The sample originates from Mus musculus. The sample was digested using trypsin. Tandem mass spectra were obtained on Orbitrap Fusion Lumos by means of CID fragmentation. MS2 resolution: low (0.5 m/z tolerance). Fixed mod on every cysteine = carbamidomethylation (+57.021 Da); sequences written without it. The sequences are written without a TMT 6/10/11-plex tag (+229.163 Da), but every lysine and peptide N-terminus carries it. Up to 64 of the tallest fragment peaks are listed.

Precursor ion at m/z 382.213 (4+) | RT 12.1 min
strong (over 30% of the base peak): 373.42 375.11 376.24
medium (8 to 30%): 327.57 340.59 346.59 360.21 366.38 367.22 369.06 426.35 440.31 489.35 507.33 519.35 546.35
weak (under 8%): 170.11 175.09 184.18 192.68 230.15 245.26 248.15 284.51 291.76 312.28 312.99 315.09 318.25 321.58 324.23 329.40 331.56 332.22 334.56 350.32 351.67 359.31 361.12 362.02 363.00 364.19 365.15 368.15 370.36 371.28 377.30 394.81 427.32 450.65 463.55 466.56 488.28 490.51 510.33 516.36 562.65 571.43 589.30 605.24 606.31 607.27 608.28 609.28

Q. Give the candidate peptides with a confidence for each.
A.
- HQSCHTGIK (99%)

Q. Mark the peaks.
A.
  327.57 b6^3
  346.59 b7^3
  367.22 b1
  368.15 b1 iso1
  376.24 y1
  377.30 y1 iso1
  440.31 b5^2
  489.35 y2
  490.51 y2 iso1
  507.33 y7-H2O^2
  519.35 b7^2
  546.35 y3